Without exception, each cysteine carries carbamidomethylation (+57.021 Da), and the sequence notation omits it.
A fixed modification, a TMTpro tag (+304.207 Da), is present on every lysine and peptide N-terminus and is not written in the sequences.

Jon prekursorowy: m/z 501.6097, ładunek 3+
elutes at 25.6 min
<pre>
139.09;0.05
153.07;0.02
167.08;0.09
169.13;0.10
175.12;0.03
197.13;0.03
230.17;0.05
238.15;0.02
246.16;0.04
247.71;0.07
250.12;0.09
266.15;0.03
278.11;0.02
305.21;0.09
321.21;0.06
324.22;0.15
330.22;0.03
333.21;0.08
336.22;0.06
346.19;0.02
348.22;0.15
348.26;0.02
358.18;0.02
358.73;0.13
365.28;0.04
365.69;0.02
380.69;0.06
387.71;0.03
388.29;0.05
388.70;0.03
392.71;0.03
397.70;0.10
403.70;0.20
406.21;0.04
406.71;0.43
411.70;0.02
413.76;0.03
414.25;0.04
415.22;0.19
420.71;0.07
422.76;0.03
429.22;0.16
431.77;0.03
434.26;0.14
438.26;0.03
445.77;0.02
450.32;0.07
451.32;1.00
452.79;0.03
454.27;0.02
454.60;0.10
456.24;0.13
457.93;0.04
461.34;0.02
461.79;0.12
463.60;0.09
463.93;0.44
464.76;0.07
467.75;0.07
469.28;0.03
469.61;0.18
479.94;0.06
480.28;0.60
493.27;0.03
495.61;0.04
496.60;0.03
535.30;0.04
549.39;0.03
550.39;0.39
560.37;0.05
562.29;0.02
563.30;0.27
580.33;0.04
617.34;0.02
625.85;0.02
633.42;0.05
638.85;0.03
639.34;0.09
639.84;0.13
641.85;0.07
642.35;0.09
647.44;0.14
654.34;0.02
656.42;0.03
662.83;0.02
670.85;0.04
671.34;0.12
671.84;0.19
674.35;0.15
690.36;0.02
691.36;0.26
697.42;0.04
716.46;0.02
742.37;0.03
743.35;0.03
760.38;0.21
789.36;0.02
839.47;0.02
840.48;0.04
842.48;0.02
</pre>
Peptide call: DRDDM(+15.99)VK
Estimated confidence: 0.90
Molecular formula: C50[13C]14H109N13[15N]4O21S; Monoisotopic mass: 1501.8056 Da; Error: +1.1 ppm; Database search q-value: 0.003; From protein: Calcium-transporting ATPase (Atp2b3, Q0VF55); Position in protein: 626-632; Protein's organism: Mus musculus; Order taken from the database: D1-D3
Fragment matches: 305.21: intact tag, 346.19: b3++, 403.70: b4++, 451.32: y1, 480.28: precursor-CH4SO+++, 495.61: precursor-H2O+++, 550.39: y2, 633.42: y3-CH4SO, 697.42: y3, 789.36: b4-NH3

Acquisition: Organism(s): Mus musculus. Conditions of this sample: extract: streptavidin-enriched biotinylated proteins. Proteolytic enzyme: trypsin. These are HCD spectra.